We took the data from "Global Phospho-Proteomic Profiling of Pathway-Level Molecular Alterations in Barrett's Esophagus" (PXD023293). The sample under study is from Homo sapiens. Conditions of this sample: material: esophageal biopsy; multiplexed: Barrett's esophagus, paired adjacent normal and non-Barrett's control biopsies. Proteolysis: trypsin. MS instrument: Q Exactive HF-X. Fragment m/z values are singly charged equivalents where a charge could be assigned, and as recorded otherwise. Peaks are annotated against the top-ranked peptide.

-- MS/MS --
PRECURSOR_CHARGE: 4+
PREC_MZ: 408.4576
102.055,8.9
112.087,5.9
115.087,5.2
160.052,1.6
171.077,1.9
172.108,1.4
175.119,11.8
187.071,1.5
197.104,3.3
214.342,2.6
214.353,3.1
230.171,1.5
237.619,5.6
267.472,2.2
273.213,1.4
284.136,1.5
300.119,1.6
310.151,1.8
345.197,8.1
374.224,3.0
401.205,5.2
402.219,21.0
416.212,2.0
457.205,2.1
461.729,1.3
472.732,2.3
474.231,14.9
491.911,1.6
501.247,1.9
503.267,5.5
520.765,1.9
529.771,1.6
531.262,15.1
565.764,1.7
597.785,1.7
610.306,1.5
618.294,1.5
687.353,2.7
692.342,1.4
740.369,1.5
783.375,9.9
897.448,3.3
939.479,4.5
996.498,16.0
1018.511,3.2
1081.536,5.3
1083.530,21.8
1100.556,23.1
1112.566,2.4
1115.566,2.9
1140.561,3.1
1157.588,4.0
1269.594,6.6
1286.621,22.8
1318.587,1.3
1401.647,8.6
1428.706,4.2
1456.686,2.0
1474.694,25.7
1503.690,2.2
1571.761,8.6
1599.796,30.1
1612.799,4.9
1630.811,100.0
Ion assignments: 102.055 -> immonium E | 112.087 -> immonium R-NH3 | 171.077 -> internal P[Oxidation]G | 175.119 -> y1 | 187.071 -> internal GE | 230.171 -> tag ion | 237.619 -> y4^2+ | 267.472 -> y7^3+ | 300.119 -> internal P[Oxidation]GE | 345.197 -> b1 | 374.224 -> a2 | 402.219 -> b2 | 416.212 -> b6^2+ | 457.205 -> y4-NH3 | 472.732 -> b7^2+ | 474.231 -> y4 | 501.247 -> b8^2+ | 503.267 -> a3 | 531.262 -> b3 | 618.294 -> b4 | 687.353 -> y6 | 783.375 -> y7-NH3 | 939.479 -> y8-NH3 | 996.498 -> y9-NH3 | 1083.530 -> y10-NH3 | 1100.556 -> y10 | 1140.561 -> b9-NH3 | 1157.588 -> b9 | 1269.594 -> y12-NH3 | 1286.621 -> y12 | 1428.706 -> a12 | 1456.686 -> b12 | 1630.811 -> prec
Possible sequences:
- [TMT6plex]-DGESGRP[Oxidation]GRP[Oxidation]GER - favoured
Observed mass: 1629.801 Da